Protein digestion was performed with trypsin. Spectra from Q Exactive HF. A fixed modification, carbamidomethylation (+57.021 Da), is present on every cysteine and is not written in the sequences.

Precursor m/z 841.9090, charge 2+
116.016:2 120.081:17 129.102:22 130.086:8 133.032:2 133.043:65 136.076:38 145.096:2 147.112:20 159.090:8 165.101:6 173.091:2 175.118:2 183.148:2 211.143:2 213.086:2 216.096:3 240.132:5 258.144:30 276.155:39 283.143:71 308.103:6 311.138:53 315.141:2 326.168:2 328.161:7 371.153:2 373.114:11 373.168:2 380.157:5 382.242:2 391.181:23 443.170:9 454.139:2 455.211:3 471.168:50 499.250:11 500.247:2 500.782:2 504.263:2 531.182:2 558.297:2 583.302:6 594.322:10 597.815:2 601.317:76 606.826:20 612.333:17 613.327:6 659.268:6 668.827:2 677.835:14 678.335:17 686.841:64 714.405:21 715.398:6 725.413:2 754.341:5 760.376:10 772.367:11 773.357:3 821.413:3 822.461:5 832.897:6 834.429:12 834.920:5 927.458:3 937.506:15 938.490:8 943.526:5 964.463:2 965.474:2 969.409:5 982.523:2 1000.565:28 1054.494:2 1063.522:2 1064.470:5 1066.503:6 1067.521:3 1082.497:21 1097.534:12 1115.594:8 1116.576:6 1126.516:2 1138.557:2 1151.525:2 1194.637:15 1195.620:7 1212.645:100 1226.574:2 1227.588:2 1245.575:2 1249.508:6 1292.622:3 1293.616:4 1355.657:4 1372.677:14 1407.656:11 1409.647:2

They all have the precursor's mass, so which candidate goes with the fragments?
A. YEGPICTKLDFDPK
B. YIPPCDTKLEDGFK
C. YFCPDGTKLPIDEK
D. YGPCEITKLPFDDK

C; YFCPDGTKLPIDEK. The b and y ions that match come to 2 for A, 3 for B, 21 for C and 2 for D.

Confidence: 99%
Labelled peaks: 120.081 = immonium F | 129.102 = y1-H2O | 130.086 = y1-NH3 | 133.043 = immonium C(cam) | 136.076 = immonium Y | 147.112 = y1 | 183.148 = internal LP-CO | 211.143 = internal LP | 213.086 = internal PD | 258.144 = y2-H2O | 276.155 = y2 | 283.143 = a2 | 311.138 = b2 | 326.168 = internal PID | 371.153 = internal PDGT | 373.114 = internal CPD | 373.168 = y3-H2O | 391.181 = y3 | 443.170 = a3 | 455.211 = internal PIDE | 471.168 = b3 | 499.250 = internal PDGTK | 500.782 = y9^2 | 504.263 = y4 | 558.297 = y10^2 | 583.302 = y5-H2O | 597.815 = y11-H2O^2 | 601.317 = y5 | 606.826 = y11^2 | 612.333 = internal PDGTKL | 677.835 = y12-H2O^2 | 678.335 = y12-H2O^2 iso1 | 686.841 = y12^2 | 714.405 = y6 | 760.376 = y13^2 | 832.897 = parent-H2O^2 | 969.409 = b8 | 1000.565 = y9 | 1054.494 = a9 | 1082.497 = b9 | 1115.594 = y10 | 1194.637 = y11-H2O | 1195.620 = y11-NH3 | 1212.645 = y11 | 1292.622 = b11 | 1355.657 = y12-NH3 | 1372.677 = y12 | 1407.656 = b12